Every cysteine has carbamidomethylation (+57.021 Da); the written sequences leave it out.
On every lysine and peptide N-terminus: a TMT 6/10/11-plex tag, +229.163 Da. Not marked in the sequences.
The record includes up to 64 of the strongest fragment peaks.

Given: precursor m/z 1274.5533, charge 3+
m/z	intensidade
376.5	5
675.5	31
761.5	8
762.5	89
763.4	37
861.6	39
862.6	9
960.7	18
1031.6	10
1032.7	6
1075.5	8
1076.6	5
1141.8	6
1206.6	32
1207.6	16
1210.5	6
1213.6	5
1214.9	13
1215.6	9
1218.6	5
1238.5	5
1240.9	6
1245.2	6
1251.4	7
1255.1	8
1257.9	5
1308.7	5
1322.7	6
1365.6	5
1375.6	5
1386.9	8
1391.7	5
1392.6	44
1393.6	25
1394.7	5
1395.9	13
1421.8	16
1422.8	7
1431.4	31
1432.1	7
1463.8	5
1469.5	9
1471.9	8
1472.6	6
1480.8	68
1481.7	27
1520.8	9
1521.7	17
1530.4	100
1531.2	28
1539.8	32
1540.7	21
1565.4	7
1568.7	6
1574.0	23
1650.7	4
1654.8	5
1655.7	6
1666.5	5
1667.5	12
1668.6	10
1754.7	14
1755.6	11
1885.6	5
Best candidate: TLEDEEEMWFN[Deamidated]TDEDDMEDGEAVVSPSDK 60% or other 40%
Precursor neutral mass: 3820.638 Da
Fragment ions: 675.5 is y4, 762.5 is y5, 763.4 is y5 13C, 861.6 is y6, 862.6 is y6 13C, 960.7 is y7, 1031.6 is y8, 1032.7 is y8 13C, 1075.5 is b7, 1076.6 is b7 13C, 1206.6 is b8, 1207.6 is b8 13C, 1215.6 is y20++, 1308.7 is y21++, 1322.7 is b20-H2O++, 1392.6 is b9, 1393.6 is b9 13C, 1395.9 is b21++, 1431.4 is b22++, 1521.7 is b10-H2O or b24-H2O++, 1530.4 is b24++, 1539.8 is b10, 1540.7 is b10 13C, 1565.4 is b25-H2O++, 1574.0 is b25++, 1654.8 is b11, 1655.7 is b11 13C, 1666.5 is b27++

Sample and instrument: The biological source of the sample is Homo sapiens. The sample was digested using trypsin. These are CID spectra acquired on Orbitrap Fusion Lumos. Fragment tolerance: 0.5 m/z.